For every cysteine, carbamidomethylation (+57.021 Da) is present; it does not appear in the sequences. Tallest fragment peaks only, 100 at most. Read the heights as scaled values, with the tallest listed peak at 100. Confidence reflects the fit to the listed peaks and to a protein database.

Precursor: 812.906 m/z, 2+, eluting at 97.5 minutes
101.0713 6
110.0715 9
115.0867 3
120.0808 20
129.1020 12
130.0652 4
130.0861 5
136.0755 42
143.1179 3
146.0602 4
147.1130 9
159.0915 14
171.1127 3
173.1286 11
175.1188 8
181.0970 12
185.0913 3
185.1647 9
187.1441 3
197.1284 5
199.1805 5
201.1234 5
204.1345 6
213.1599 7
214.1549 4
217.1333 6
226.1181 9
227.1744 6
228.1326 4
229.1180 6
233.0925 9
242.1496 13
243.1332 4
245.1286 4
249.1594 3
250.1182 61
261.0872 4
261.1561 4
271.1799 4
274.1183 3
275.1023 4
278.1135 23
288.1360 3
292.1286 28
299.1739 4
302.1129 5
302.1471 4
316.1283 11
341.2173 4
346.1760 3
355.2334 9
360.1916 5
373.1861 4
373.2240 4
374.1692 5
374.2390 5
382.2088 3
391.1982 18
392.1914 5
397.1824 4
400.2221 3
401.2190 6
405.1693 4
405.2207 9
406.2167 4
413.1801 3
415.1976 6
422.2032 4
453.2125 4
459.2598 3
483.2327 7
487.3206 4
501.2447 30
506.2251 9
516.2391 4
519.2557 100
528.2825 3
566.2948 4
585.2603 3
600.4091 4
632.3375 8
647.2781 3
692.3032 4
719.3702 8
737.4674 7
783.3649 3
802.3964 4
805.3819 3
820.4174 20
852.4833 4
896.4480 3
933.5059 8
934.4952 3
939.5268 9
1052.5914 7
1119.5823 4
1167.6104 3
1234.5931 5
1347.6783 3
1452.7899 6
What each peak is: 147.1130 -> y1; 204.1345 -> y2; 422.2032 -> y3; 519.2557 -> y4; 632.3375 -> y5; 719.3702 -> y6; 360.1916 -> y6²⁺; 820.4174 -> y7; 933.5059 -> y8; 1119.5823 -> y9; 1234.5931 -> y10; 1347.6783 -> y11; 278.1135 -> b2; 391.1982 -> b3; 506.2251 -> b4; 692.3032 -> b5; 805.3819 -> b6; 129.1020 -> y1-H2O; 130.0861 -> y1-NH3; 501.2447 -> y4-H2O; 802.3964 -> y7-H2O; 261.0872 -> b2-NH3; 373.1861 -> b3-H2O; 374.1692 -> b3-NH3; 250.1182 -> a2; 173.1286 -> int. SI-CO; 201.1234 -> int. SI; 229.1180 -> int. LD; 274.1183 -> int. DW-CO; 288.1360 -> int. PW(diox)-CO; 302.1129 -> int. DW; 316.1283 -> int. PW(diox); 401.2190 -> int. WLT; 415.1976 -> int. LDW; 528.2825 -> int. LDWL; 136.0755 -> Imm-Y; 159.0915 -> Imm-W
Peptide matches:
1) NYLDWLTSIPW(diox)GK 0.90
PTMs: dioxidation on W11
Calculated mass: 1623.7933 Da
Matched intensity: 57%
Cleavages seen: 11 of 12
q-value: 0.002
Species: Homo sapiens
Residues whose order the peaks leave open: N1-Y2

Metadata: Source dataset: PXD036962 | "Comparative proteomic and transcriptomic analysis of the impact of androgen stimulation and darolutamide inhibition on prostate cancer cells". The sample analysed here came from Homo sapiens. The sample: strain: VCaP; material: prostate cancer cell line. The proteins had been digested by trypsin. Recorded with HCD fragmentation (instrument: Q Exactive Plus).